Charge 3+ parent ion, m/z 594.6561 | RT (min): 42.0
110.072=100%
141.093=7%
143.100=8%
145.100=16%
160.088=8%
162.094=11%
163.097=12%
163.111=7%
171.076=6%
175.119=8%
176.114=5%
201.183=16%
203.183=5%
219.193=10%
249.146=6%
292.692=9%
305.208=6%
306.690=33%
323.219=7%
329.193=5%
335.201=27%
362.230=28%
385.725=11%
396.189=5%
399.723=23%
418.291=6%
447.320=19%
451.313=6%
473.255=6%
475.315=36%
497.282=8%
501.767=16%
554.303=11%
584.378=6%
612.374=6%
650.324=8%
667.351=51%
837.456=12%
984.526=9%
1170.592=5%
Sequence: (itraq8)-GLHGEFGLP(ox)GPAGPR (confidence 90%)
Modified residues: an iTRAQ 8-plex tag on the N-terminus and oxidation on P9
Theoretical neutral mass: 1780.9527 Da
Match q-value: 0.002
Organism: Homo sapiens
Observed mass: 1780.946 Da
Explained peaks:
immonium H 110.072
int P(ox)G 171.076
y(1) 175.119
y(5)²⁺ 249.146
b(3)²⁺ 306.690
y(3) 329.193
b(4)²⁺ 335.201
b(1) 362.230
int P(ox)GPAG 396.189
b(5)²⁺ 399.723
a(2) 447.320
b(6)²⁺ 473.255
b(2) 475.315
y(5) 497.282
b(7)²⁺ 501.767
y(6) 554.303
a(3) 584.378
b(3) 612.374
y(7)-NH3 650.324
y(7) 667.351
y(9) 837.456
y(10) 984.526
y(12) 1170.592

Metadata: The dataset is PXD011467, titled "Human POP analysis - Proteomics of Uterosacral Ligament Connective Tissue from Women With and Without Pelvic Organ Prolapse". The sample derives from Homo sapiens. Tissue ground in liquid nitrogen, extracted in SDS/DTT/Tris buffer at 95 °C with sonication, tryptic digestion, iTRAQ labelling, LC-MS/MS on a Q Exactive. Conditions of this sample: material: uterosacral ligament connective tissue. The proteins underwent trypsin digestion. Tandem mass spectra were obtained on Q Exactive.